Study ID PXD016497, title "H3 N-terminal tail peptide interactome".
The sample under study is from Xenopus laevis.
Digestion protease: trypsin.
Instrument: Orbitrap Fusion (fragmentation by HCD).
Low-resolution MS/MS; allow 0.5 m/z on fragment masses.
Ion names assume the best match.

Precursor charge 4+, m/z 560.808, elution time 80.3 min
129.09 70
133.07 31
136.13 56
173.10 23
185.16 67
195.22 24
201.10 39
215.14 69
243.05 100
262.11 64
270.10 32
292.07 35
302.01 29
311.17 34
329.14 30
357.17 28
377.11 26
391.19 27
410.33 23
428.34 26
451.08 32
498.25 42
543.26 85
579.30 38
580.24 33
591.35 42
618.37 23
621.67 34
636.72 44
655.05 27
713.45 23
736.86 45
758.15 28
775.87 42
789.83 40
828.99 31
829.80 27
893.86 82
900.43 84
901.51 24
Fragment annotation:
  262.11 y2 +SR
  377.11 y3 +D
  591.35 y5 +TL
  900.43 y8 +PIV
  736.86 y13++
  828.99 y15++ +AL
  893.86 y16++ +E
  243.05 b2 +IE
  775.87 b14++
  215.14 a2
  901.51 y8 iso1
Rank 1: IELVEALCGFHKPIVTLDSR, probability 0.99
Molecular formula: C101H166N26O29S
Explained intensity: 37%
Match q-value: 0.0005
Protein match: DnaJ homolog subfamily A member 1 (dnaja1.S, A0A974DST7)
Position in protein: 266-285
Observed mass: 2239.203 Da
Order not fixed by the main ion series: I1-E2, L3-V4, A6-L7, C8-K12, P13-I14, T16-L17, S19-R20